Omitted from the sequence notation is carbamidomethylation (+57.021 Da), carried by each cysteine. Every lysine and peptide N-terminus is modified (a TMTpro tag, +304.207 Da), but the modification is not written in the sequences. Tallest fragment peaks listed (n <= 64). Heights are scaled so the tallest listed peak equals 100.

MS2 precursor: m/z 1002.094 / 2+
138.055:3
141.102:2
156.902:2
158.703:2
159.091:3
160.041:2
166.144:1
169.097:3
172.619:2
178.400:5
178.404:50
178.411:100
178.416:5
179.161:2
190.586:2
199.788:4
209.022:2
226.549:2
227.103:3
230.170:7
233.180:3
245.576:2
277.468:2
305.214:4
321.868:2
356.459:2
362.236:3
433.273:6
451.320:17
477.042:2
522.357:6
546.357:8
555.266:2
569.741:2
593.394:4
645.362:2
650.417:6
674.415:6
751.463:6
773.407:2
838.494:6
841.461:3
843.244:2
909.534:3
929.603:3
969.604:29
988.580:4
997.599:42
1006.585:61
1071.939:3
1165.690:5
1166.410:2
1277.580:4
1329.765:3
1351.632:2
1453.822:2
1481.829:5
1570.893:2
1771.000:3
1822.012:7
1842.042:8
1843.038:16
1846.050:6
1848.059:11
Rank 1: GALQN[Ammonia-loss]IIPASTGAAK (moderate, 70%)
Marked peaks:
y1 451.320
y2 522.357
y3 593.394
y4 650.417
y5 751.463
y6 838.494
y7 909.534
y8 1006.585
y11 1329.765
b1 362.236
b2 433.273
b3 546.357
b4 674.415
b7 997.599
b9 1165.690
b13 1481.829
y8-H2O 988.580
a7 969.604
whole tag 305.214

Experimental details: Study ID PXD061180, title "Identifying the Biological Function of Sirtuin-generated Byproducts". The sample analysed here came from Homo sapiens. Sample conditions: strain: HCT116; material: cell lysate; extract: soluble fraction after 48-58 °C heat gradient; multiplexed treatments: water control, O-acetyl-ADP-ribose, ADP-ribose, nicotinamide, NAD, AMP (1 mM each). The proteins had been digested by trypsin. Setup: Orbitrap Fusion Lumos, HCD.